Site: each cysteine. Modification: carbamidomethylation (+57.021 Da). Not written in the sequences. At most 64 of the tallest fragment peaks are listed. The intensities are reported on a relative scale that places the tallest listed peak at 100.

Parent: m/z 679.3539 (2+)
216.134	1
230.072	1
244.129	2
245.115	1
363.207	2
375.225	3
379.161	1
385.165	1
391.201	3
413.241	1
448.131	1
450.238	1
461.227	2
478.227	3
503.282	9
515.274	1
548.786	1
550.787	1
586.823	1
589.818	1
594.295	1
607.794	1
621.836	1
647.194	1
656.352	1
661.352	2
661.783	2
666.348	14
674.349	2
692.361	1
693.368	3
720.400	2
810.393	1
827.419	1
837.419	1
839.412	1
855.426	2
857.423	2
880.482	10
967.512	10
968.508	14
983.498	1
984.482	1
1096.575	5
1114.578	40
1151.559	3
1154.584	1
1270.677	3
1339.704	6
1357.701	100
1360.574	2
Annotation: 375.23 -> y(3) +LDK, 503.28 -> y(4) +Q, 666.35 -> y(5) +Y, 880.48 -> y(6) +K(+86.04), 967.51 -> y(7) +S, 1114.58 -> y(8) +F, 1270.68 -> y(10) +GV, 244.13 -> b(3) +SGV, 391.20 -> b(4) +F, 478.23 -> b(5) +S, 692.36 -> b(6) +K(+86.04), 855.43 -> b(7) +Y, 983.50 -> b(8) +Q, 1096.58 -> b(9) +L, 548.79 -> b(9)^2, 245.12 -> y(2)-17, 674.35 -> b(6)-18, 837.42 -> b(7)-18, 216.13 -> a(3), 450.24 -> a(5), 1357.70 -> precursor
First choice: SGVFSK(+86.04)YQLDK
Confidence: 0.90
Close rivals: none in contention
Elemental formula: C62H96N14O20; Precursor mass error: +0.5 ppm; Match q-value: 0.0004; Source protein: Protein disulfide-isomerase (P4hb, P09103); Specificity: one end was not made by the enzyme; Order not fixed by the main ion series: G2-V3, D10-K11

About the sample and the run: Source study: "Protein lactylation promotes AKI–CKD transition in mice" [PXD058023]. Derived from Mus musculus. Experimental condition: material: kidney. Digestion protease: trypsin. Data acquired on timsTOF Pro. Fragments with a clear isotope pattern were recalculated as singly charged ions.